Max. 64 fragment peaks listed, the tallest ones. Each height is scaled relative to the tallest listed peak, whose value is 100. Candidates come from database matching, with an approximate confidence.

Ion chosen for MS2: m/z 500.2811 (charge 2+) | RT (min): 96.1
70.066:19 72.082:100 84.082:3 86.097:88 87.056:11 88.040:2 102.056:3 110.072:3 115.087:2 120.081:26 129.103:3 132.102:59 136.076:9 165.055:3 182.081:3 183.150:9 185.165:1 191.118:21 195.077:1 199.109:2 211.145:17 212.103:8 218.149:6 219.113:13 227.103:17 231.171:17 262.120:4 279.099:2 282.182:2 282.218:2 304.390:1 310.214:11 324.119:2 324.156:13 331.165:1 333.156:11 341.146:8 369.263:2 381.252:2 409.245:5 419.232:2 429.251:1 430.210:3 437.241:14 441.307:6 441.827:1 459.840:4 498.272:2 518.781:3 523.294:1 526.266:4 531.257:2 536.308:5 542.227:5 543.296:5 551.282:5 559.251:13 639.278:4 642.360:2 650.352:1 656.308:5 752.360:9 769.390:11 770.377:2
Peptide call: AFNPEPLVL - 99%
Modified residues: none | Error: +4.0 ppm | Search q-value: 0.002 | Protein's organism: Homo sapiens | Order not fixed by the main ion series: A1-F2
Explained peaks:
- immonium V, 72.082
- immonium L/I, 86.097
- y1, 132.102
- immonium F, 120.081
- a2, 191.118
- immonium P, 70.066
- internal PE, 227.103
- y2, 231.171
- internal PL, 211.145
- internal PEPL, 437.241
- b2, 219.113
- internal PEP, 324.156
- b5, 559.251
- b3, 333.156
- immonium N, 87.056
- b7, 769.390
- internal PLV, 310.214
- b7-NH3, 752.360
- internal PL-CO, 183.150
- internal NP, 212.103
- internal NPE, 341.146
- y4, 441.307
- internal PEPLV, 536.308
- b5-NH3, 542.227
- b6, 656.308
- internal FN, 262.120
- b6-NH3, 639.278
- b4, 430.210
- immonium E, 102.056
- internal PE-CO, 199.109
- a5, 531.257

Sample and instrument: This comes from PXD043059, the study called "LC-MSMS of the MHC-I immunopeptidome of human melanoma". The sample originates from Homo sapiens. The sample: extract: MHC class I immunoprecipitated peptides. Digestion protocol: none (no protease). MS/MS acquired on orbitrap.